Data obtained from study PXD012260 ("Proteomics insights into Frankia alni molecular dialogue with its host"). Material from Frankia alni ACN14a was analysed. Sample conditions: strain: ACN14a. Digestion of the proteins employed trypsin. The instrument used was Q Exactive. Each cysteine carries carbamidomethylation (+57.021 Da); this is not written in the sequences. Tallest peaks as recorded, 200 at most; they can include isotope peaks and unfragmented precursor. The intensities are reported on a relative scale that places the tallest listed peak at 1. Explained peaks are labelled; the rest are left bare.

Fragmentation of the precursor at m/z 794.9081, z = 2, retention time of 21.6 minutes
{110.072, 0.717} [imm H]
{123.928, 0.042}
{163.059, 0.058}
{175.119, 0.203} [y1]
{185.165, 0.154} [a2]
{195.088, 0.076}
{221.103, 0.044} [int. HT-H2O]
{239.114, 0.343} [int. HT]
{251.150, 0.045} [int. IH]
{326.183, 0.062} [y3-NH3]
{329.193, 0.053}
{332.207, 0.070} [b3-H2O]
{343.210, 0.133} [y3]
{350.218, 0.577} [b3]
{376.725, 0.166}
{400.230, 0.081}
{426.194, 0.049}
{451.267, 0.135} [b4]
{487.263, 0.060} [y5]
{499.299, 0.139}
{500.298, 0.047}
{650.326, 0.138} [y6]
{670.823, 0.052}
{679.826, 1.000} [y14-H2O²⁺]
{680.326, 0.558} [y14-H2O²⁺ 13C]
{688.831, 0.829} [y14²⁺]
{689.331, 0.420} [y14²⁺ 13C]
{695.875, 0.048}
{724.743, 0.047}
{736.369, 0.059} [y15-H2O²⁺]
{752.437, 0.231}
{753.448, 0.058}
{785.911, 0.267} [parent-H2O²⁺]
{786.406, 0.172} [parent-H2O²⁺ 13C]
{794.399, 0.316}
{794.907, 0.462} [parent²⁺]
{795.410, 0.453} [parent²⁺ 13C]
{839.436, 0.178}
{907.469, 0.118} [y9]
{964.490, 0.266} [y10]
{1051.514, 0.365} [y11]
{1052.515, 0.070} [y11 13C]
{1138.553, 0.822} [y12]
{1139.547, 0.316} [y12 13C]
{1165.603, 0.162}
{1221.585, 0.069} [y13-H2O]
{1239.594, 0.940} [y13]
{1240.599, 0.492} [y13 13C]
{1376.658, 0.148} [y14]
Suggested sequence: VIHTSSGGSIYGSPAR
ID confidence: 99%
Formula: C68H109N21O23
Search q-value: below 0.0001
Source protein: UDP-glucose 4-epimerase (UDP-galactose 4-epimerase) (FRAAL6008, Q0RD41)
Location: 116-131
Protein's organism: Frankia alni
Measured neutral mass: 1587.802 Da
Order not fixed by the main ion series: V1-I2, G8-I10, G12-S13, P14-A15